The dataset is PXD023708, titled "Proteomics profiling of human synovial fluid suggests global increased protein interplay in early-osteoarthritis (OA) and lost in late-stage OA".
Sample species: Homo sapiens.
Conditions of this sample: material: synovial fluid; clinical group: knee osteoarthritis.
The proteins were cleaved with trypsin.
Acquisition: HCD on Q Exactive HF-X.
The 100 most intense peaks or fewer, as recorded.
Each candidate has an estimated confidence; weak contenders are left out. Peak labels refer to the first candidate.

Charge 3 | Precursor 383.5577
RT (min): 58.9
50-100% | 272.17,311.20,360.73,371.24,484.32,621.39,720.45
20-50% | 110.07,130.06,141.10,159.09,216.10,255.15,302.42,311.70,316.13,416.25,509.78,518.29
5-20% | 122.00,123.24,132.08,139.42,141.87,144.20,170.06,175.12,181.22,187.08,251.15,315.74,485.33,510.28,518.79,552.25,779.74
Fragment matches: imm. H at 110.07, imm. W at 159.09, y1 at 175.12, internal HL at 251.15, y2-NH3 at 255.15, y2 at 272.17, y5++ at 311.20, y5++ isotope at 311.70, internal WE at 316.13, y6++ at 360.73, y3 at 371.24, y7-H2O++ at 416.25, y4 at 484.32, y4 isotope at 485.33, y8-NH3++ at 509.78, y8-NH3++ isotope at 510.28, y8++ at 518.29, y8++ isotope at 518.79, y5 at 621.39, y6 at 720.45
Top candidate: LWEVHLVPR, 99%
Elemental formula: C55H85N15O12
Calculated mass: 1147.6502 Da
Precursor mass error: +0.9 ppm
Intensity explained: 75%